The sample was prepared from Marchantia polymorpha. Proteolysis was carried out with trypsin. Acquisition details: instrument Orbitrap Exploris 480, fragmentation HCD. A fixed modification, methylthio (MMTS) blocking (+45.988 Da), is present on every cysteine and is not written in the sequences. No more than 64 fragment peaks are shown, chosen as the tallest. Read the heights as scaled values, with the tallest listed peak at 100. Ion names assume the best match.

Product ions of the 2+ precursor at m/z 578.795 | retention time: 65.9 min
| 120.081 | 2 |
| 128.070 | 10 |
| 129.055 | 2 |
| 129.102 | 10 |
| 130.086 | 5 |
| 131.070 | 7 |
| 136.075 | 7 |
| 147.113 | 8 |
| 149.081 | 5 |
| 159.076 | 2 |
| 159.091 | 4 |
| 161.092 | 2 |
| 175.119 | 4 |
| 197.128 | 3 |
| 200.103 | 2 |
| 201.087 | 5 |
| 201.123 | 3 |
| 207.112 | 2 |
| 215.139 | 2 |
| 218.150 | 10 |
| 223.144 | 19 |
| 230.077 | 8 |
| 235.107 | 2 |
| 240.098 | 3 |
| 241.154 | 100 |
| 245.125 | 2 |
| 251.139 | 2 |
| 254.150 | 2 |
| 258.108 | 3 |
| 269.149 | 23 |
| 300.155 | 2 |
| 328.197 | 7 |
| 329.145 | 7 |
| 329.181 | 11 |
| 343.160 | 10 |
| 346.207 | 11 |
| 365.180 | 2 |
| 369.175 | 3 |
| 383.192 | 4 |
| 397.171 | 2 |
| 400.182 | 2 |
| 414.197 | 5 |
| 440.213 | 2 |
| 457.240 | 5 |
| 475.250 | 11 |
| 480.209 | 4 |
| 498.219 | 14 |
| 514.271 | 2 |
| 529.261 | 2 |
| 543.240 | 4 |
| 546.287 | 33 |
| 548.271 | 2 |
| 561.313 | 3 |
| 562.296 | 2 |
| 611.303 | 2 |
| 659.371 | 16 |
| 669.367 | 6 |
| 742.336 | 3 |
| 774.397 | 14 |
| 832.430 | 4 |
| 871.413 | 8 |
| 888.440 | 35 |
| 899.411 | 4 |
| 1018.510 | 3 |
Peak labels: 147.113: y1 | 218.150: y2 | 346.207: y3 | 475.250: y4 | 546.287: y5 | 659.371: y6 | 774.397: y7 | 888.440: y8 | 269.149: b2 | 383.192: b3 | 498.219: b4 | 611.303: b5 | 129.102: y1-18 | 130.086: y1-17 | 201.123: y2-17 | 328.197: y3-18 | 329.181: y3-17 | 457.240: y4-18 | 529.261: y5-17 | 871.413: y8-17 | 251.139: b2-18 | 365.180: b3-18 | 480.209: b4-18 | 128.070: a1 | 241.154: a2 | 200.103: int QA | 201.087: int AE | 230.077: int ND | 240.098: int EQ-18 | 258.108: int EQ | 300.155: int DIA | 329.145: int AEQ | 343.160: int LND | 400.182: int AEQA | 414.197: int NDIA
Putative IDs:
#1 (+26.02)-ELNDIAEQAK, 0.85
Modifications: an acetaldehyde adduct on the N-terminus; Calculated mass: 1155.5772 Da; Share of listed intensity explained: 78%; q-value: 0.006; Precursor neutral mass: 1155.575 Da